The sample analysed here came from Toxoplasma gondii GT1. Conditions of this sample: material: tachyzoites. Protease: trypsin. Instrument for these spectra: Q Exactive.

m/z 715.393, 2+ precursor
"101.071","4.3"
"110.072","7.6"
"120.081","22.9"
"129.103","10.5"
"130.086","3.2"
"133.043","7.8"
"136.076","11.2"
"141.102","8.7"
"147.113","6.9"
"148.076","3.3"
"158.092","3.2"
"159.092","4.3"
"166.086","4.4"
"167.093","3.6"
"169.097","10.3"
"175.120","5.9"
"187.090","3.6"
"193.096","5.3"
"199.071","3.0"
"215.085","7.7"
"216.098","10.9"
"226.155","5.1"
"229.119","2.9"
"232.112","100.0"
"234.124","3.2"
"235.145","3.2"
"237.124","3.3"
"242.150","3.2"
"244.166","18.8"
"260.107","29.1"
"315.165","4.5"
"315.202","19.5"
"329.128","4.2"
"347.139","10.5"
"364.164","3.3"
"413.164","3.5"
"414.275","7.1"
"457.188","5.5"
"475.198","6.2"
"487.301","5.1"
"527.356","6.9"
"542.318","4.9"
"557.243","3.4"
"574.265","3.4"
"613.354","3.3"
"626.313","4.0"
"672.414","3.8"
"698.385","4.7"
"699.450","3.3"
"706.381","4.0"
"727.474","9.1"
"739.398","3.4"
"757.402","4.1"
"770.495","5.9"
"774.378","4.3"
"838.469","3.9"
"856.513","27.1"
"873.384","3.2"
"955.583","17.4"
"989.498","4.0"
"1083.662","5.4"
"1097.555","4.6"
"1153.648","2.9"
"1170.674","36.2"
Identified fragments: y(1) at 147.113 | y(2) at 244.166 | y(3) at 315.202 | y(4) at 414.275 | y(5) at 527.356 | y(7) at 727.474 | y(8) at 856.513 | y(9) at 955.583 | y(10)++ at 542.318 | y(11) at 1170.674 | b(2) at 260.107 | b(3) at 347.139 | b(4) at 475.198 | b(5) at 574.265 | y(1)-H2O at 129.103 | y(1)-NH3 at 130.086 | y(2)-H2O at 226.155 | y(11)-NH3 at 1153.648 | b(3)-H2O at 329.128 | b(4)-H2O at 457.188 | b(5)-NH3 at 557.243 | b(10)-H2O at 1097.555 | a(1) at 133.043 | a(2) at 232.112 | parent-H2O++ at 706.381 | int. AP-CO at 141.102 | int. AP at 169.097 | int. SQ at 216.098 | int. VE at 229.119 | int. VSQ at 315.165 | Q immonium at 101.071
Suggested sequence: C[Carbamidomethyl]VSQVESILVAPK
Assignment confidence: high
Mods: carbamidomethylation on C1
Chemical formula: C62H108N16O20S
Explained intensity: 71%
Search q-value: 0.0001
Order not fixed by the main ion series: C1-V2, S7-I8